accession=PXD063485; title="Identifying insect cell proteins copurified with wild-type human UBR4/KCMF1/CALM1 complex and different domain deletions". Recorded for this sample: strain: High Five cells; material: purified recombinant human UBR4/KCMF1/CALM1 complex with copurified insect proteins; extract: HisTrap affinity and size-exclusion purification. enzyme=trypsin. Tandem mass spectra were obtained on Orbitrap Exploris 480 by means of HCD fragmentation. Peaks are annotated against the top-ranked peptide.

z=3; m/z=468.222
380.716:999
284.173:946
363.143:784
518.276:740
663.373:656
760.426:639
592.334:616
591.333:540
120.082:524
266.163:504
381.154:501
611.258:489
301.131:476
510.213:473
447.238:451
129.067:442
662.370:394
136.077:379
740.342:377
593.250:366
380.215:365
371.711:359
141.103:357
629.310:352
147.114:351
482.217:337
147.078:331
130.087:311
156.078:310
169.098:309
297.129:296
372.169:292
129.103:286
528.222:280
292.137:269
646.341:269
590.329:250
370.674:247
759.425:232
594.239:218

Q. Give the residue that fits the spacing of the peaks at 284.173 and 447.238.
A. Gap: 163.065 | Match: tyrosine (Y) | Residue mass: 163.063

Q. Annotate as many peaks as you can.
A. 147.114 y1, 284.173 y2, 447.238 y3, 518.276 y4, 646.341 y5, 381.154 b3, 528.222 b4, 129.103 y1-H2O, 130.087 y1-NH3, 266.163 y2-H2O, 629.310 y5-NH3, 363.143 b3-H2O, 510.213 b4-H2O, 611.258 b5-H2O, 372.169 int AYH, 120.082 imm(F), 136.077 imm(Y)

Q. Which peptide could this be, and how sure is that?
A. ENHFTQQAYHK (high)

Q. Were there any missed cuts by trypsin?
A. Missed cleavages: none.

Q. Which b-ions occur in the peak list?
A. b3 and b4.